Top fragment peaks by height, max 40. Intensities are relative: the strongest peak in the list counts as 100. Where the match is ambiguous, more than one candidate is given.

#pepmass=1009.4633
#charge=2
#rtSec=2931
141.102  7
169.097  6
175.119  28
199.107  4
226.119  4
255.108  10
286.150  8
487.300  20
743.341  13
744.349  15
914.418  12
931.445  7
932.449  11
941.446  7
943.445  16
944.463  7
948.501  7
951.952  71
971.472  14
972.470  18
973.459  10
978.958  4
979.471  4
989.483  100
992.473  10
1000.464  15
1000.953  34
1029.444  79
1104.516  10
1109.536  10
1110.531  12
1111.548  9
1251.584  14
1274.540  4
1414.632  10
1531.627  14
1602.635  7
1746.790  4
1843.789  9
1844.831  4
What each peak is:
175.119,y1+ +R
487.300,y4+ +ALQ
932.449,y9+
989.483,y10+ +G
1104.516,y11+ +D
1251.584,y12+ +F
1414.632,y13+ +Y
1746.790,y16+ +FGQ
951.952,y17++ +R
914.418,b7+
1029.444,b8+ +D
1274.540,b11+ +GGM
1531.627,b14+ +GAE
1602.635,b15+ +A
1843.789,b17+ +LQ
286.150,y2-NH3+
971.472,y10-H2O+
972.470,y10-NH3+
943.445,y17-NH3++
255.108,b2-NH3+
1000.464,parent-H2O++
1000.953,parent-NH3++
Ranked matches:
* DRFGQYFDGGMGAEALQR | 0.99
Modifications: none
Calculated mass: 2016.9112 Da
Precursor error: +0.4 ppm
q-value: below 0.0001
Observed mass: 2016.912 Da
Order taken from the database: F3-Q5, G10-M11, G12-E14, L16-Q17

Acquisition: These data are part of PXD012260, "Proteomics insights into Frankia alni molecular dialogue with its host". In terms of species, the sample is from Frankia alni ACN14a. enzyme=trypsin. The experiment used Q Exactive as its mass spectrometer.